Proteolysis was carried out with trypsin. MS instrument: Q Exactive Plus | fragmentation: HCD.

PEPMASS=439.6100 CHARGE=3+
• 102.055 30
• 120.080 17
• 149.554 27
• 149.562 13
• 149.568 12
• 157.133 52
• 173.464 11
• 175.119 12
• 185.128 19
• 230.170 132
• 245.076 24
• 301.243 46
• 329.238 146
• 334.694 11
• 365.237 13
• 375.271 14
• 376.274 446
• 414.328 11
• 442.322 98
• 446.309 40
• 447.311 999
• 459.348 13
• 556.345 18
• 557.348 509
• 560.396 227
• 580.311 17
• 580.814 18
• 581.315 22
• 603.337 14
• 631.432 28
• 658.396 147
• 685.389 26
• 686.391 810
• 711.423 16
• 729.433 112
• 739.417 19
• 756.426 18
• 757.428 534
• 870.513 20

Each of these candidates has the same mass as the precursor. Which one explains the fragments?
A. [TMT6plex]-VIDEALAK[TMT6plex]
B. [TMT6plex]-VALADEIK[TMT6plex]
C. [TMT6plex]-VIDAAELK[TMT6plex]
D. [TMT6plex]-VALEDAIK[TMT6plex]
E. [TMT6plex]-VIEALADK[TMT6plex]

Best fit: A

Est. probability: 99%
Ion assignments:
| m/z | ion |
|---|---|
| 447.311 | y2 |
| 686.391 | b4 |
| 757.428 | b5 |
| 557.348 | b3 |
| 376.274 | y1 |
| 560.396 | y3 |
| 658.396 | a4 |
| 329.238 | b1 |
| 230.170 | whole tag |
| 729.433 | a5 |
| 442.322 | b2 |
| 157.133 | AL-CO internal |
| 301.243 | a1 |
| 102.055 | immonium E |
| 631.432 | y4 |
| 245.076 | DE internal |
| 870.513 | b6 |
| 185.128 | AL internal |
| 739.417 | b5-H2O |
| 414.328 | a2 |